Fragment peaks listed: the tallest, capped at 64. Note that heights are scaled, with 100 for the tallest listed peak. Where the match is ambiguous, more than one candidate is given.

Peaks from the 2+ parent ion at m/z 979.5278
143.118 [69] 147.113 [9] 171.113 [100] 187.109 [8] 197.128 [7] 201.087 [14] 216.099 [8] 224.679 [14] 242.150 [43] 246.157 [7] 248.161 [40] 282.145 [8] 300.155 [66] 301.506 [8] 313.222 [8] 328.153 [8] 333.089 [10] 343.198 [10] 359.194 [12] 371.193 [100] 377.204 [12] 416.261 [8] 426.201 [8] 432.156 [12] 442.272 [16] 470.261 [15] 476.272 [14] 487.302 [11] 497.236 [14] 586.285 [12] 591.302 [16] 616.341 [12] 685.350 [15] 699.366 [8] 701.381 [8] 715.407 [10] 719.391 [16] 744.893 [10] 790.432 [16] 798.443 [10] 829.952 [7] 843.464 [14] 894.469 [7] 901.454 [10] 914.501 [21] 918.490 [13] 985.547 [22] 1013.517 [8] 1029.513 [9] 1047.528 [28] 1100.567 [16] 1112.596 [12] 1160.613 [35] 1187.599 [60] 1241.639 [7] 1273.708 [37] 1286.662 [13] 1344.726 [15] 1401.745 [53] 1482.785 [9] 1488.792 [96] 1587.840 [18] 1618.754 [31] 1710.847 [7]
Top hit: AVEAVSGALLEQAKDVETK
How sure: 0.99
Not ruled out: none in contention
Precursor mass error: +2.2 ppm; Protein match: Chaperonin GroEL (groL, A0ABY6I7C9); Residues: 122-140; Neutral mass: 1957.041 Da; Residues whose order the peaks leave open: A1-V2
Interpreted peaks: 147.113: y1; 248.161: y2; 377.204: y3; 476.272: y4; 591.302: y5; 719.391: y6; 790.432: y7; 918.490: y8; 1047.528: y9; 1160.613: y10; 1273.708: y11; 1344.726: y12; 1401.745: y13; 701.381: y13^2; 1488.792: y14; 744.893: y14^2; 1587.840: y15; 829.952: y16^2; 894.469: y17^2; 171.113: b2; 300.155: b3; 371.193: b4; 470.261: b5; 685.350: b8; 798.443: b9; 1482.785: b15; 359.194: y3-18; 901.454: y8-17; 1029.513: y9-18; 282.145: b3-18; 143.118: a2; 343.198: a4; 187.109: internal VS; 201.087: internal EA; 216.099: internal SGA
Looks chimeric with: AVAVGC[Carbamidomethyl]DVSDAAQVEAAVAR, charge 2, m/z 979.98; its peaks: 242.150: b3; 246.157: y2; 416.261: y4; 487.302: y5; 616.341: y6; 715.407: y7; 843.464: y8; 914.501: y9; 985.547: y10; 1100.567: y11; 1187.599: y12; 1286.662: y13; 1618.754: y16

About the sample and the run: Species sampled: Streptomyces peucetius subsp. caesius. Proteins were proteolysed with trypsin. Setup: Q Exactive HF, HCD.